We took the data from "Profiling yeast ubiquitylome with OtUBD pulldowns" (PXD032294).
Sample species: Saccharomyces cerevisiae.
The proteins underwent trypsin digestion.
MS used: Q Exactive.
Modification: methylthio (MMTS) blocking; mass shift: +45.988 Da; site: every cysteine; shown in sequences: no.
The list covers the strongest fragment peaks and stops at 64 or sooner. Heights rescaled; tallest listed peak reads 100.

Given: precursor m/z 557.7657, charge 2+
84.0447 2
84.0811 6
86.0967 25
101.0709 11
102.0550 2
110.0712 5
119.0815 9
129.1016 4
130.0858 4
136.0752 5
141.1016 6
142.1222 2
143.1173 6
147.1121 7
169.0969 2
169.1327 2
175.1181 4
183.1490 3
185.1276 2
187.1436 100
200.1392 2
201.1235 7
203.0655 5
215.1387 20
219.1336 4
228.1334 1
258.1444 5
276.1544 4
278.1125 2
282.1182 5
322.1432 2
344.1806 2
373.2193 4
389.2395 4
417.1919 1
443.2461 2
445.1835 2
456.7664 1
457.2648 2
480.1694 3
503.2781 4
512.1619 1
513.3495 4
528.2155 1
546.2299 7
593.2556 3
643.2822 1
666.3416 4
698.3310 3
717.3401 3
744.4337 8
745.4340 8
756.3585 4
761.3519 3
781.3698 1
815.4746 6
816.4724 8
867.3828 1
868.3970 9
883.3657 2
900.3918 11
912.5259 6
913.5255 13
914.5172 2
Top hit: TIRSM[Oxidation]ESM[Oxidation]K [fair]
Peak annotations: Imm-E-18 (84.0447); Imm-K-17 (84.0811); Imm-L/I (86.0967); Imm-E (102.0550); y1-18 (129.1016); y1-17 (130.0858); y1 (147.1121); a2 (187.1436); b2 (215.1387); y5-64 (593.2556); y7-17 (883.3657); y7 (900.3918)